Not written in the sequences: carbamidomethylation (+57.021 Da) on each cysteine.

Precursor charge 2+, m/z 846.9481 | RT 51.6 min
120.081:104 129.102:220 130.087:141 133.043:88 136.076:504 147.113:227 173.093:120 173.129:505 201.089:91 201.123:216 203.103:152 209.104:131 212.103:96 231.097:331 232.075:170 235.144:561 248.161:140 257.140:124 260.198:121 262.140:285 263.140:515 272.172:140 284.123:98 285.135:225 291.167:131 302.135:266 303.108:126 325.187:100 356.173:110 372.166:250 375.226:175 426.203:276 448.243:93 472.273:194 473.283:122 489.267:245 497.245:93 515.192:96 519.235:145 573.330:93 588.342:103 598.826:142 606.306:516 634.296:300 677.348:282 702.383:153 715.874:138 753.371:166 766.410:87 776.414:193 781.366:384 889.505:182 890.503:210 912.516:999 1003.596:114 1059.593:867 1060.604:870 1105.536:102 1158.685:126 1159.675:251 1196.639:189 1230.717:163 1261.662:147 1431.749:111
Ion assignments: 147.113 = y1 +K | 262.140 = y2 +D | 375.226 = y3 +L | 489.267 = y4 +N | 588.342 = y5 +V | 702.383 = y6 +N | 912.516 = y8 +PI | 1059.593 = y9 +F | 1196.639 = y10 +H | 598.826 = y10++ | 715.874 = y12++ +YA | 263.140 = b2 +YV | 426.203 = b3 +Y | 497.245 = b4 +A | 634.296 = b5 +H | 781.366 = b6 +F | 1105.536 = b9 +PIN | 1431.749 = b12 +VNL | 129.102 = y1-H2O | 130.087 = y1-NH3 | 448.243 = y8-NH3++ | 235.144 = a2 | 606.306 = a5 | 753.371 = a6 | 209.104 = int(AH) | 257.140 = int(HF-CO) | 285.135 = int(HF) | 325.187 = int(PIN) | 356.173 = int(AHF) | 372.166 = int(YAH) | 519.235 = int(YAHF) | 120.081 = immonium F | 136.076 = immonium Y | 1060.604 = y9 M+1
Top candidate: YVYAHFPINVNLDK (confidence 0.90)
PTMs: none
Formula: C81H117N19O21
Matched intensity: 65%
Bonds covered: 11 of 13
Source protein: Large ribosomal subunit protein uL6 alpha-beta domain-containing protein (BJF96_g2285, A0A2J8ETP8)
Protein positions: 92-105
Taxon: Verticillium dahliae
Measured neutral mass: 1691.882 Da
Further peaks fit a co-eluting peptide: TEACAVGLLVAGTAETK (2+, m/z 845.93): 231.097 = b2 | 248.161 = y2 | 302.135 = b3 | 677.348 = y7 | 776.414 = y8 | 889.505 = y9

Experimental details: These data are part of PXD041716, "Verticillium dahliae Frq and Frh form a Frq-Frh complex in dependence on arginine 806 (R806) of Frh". The sample is from Verticillium dahliae JR2. Conditions of this sample: strain: JR2; material: mycelium; medium: simulated xylem medium (liquid); time: 2 days. The peptides result from digestion with trypsin. Note that the data were acquired on Q Exactive HF with HCD fragmentation.